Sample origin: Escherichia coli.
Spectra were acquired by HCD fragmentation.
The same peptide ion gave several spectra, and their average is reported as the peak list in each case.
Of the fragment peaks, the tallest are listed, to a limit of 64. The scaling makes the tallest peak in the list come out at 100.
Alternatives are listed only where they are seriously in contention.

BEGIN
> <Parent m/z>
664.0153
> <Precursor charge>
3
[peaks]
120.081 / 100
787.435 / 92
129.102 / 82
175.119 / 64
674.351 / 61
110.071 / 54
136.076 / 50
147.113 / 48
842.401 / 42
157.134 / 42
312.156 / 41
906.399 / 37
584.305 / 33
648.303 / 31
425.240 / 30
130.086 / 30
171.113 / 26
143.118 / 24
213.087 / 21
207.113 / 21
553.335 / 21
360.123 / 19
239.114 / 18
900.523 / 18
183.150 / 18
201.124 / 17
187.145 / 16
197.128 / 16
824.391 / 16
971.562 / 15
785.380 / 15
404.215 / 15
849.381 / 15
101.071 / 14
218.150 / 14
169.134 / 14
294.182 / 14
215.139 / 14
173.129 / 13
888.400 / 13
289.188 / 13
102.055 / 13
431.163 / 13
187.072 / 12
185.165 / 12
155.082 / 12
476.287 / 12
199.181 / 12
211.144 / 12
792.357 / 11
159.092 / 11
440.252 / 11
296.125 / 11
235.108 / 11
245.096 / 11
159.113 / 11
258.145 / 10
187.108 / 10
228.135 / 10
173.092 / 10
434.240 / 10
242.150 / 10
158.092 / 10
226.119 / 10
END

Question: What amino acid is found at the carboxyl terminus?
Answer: Residue: lysine (K).

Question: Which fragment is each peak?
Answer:
147.113 → y1+
218.150 → y2+
289.188 → y3+
404.215 → y4+
648.303 → y6+
792.357 → y8+
849.381 → y9+
906.399 → y10+
235.108 → b2+
674.351 → b6+
787.435 → b7+
900.523 → b8+
971.562 → b9+
129.102 → y1-H2O+
130.086 → y1-NH3+
201.124 → y2-NH3+
584.305 → y6-CH4SO+
785.380 → y9-CH4SO+
842.401 → y10-CH4SO+
207.113 → a2+
143.118 → internal-LG-CO
171.113 → internal-LG
187.072 → internal-DA
213.087 → internal-PD
228.135 → internal-LGG
242.150 → internal-ALG
245.096 → internal-PM[Oxidation]
312.156 → internal-PDV
360.123 → internal-PM[Oxidation]D
425.240 → internal-PDVI
431.163 → internal-PM[Oxidation]DA
440.252 → internal-KPDV
120.081 → F immonium

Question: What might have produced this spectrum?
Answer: SFKPDVIIALGGGSPM[Oxidation]DAAK
Certainty: 99%

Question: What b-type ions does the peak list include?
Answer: b2, b6, b7, b8 and b9.

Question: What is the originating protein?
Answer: Bifunctional aldehyde-alcohol dehydrogenase AdhE (adhE, P0A9Q7), residues 534 to 553.

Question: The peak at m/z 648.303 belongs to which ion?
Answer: Identity of m/z 648.303: y6+ - the last 6 residues (PMDAAK), charge 1+.